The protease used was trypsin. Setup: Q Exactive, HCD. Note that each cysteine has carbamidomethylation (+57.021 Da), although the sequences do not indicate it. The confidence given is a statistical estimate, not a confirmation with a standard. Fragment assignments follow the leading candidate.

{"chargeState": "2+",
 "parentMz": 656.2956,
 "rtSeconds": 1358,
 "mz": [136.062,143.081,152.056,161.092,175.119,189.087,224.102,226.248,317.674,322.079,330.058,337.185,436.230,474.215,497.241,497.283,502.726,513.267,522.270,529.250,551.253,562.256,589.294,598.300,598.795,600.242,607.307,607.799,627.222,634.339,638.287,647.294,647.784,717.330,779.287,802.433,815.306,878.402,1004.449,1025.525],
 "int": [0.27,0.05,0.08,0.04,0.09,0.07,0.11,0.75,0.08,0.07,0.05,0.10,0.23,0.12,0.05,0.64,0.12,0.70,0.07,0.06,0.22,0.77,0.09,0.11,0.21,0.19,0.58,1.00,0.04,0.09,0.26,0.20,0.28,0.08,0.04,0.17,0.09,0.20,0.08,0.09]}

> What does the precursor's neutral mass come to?
Evaluating 2 × (m/z − 1.00728) gives 1310.577 Da.

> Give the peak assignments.
- y11++, 562.26
- y11-H3PO4++, 513.27
- y5, 497.28
- precursor-H3PO4++, 607.31
- precursor-NH3++, 647.78
- y9-H3PO4++, 436.23
- precursor-H2O++, 647.29
- y8, 802.43
- y11-H3PO4, 1025.53
- b8, 815.31
- y1, 175.12
- y6, 634.34
- b8-H3PO4, 717.33
- y6++, 317.67
- b2, 189.09
- PGS[Phospho] internal, 322.08
- a2, 161.09

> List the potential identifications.
STPGS[Phospho]PAHPPGAR
Match probability: 99%
Lower-ranked matches: n/a

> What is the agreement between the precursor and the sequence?
The calculated value is m/z 656.2957, and the resulting error is -0.2 ppm.

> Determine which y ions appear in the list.
y1, y5, y6, y8 and y11.